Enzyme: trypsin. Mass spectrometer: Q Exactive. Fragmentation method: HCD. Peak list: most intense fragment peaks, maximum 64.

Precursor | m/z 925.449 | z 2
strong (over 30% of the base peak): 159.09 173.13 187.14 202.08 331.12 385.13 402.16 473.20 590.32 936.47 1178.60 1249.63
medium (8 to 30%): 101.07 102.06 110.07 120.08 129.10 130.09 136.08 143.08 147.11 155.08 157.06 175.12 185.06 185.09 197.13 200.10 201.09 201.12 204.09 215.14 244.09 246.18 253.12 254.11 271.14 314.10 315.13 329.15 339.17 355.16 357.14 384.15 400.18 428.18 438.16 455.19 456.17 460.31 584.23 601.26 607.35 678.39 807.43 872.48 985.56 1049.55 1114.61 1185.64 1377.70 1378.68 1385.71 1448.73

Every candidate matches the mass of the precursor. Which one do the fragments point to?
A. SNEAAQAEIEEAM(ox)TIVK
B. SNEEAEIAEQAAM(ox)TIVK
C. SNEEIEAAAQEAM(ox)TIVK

A. Matched b and y fragment ions: 17 for A, 7 for B and 8 for C.

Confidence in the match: near certain, 99%
Peak annotations: 147.11: y1; 246.18: y2; 460.31: y4; 607.35: y5; 678.39: y6; 807.43: y7; 936.47: y8; 1049.55: y9; 1178.60: y10; 1249.63: y11; 1377.70: y12; 1448.73: y13; 202.08: b2; 331.12: b3; 402.16: b4; 473.20: b5; 601.26: b6; 129.10: y1-H2O; 130.09: y1-NH3; 590.32: y5-NH3; 872.48: y8-CH4SO; 985.56: y9-CH4SO; 1185.64: y11-CH4SO; 185.06: b2-NH3; 314.10: b3-NH3; 384.15: b4-H2O; 385.13: b4-NH3; 455.19: b5-H2O; 456.17: b5-NH3; 584.23: b6-NH3; 143.08: internal AA; 187.14: internal TI-CO; 197.13: internal TI-H2O; 200.10: internal AQ; 201.09: internal EA; 215.14: internal TI; 244.09: internal NE; 271.14: internal AAQ; 315.13: internal NEA; 329.15: internal QAE; 400.18: internal EAAQ; 101.07: Q immonium; 102.06: E immonium